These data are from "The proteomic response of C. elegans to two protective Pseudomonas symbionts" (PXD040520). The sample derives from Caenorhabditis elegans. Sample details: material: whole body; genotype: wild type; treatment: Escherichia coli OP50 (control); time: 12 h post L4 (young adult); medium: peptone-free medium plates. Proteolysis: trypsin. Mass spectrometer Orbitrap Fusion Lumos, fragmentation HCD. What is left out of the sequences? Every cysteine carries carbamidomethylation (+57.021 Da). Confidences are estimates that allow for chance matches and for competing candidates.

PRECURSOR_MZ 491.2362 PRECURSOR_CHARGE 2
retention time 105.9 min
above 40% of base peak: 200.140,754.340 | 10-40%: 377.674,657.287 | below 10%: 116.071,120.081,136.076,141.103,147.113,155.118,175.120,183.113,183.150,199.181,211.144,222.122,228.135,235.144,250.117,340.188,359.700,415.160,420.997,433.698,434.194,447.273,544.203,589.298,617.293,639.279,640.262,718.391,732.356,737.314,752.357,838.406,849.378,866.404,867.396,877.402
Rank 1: NLPIEYNP and a sodium ion in place of a proton (+21.982 Da), position not fixed by the fragments
Posterior probability: 0.90
Ion assignments: 116.07 -> y1; 136.08 -> Imm-Y; 183.15 -> int. LP-CO; 200.14 -> a2; 211.14 -> int. LP; 228.14 -> b2; 544.20 -> y4; 589.30 -> b5; 639.28 -> y5-H2O; 640.26 -> y5-NH3; 657.29 -> y5; 737.31 -> y6-NH3; 752.36 -> b6; 754.34 -> y6; 838.41 -> a7; 849.38 -> b7-NH3; 866.40 -> b7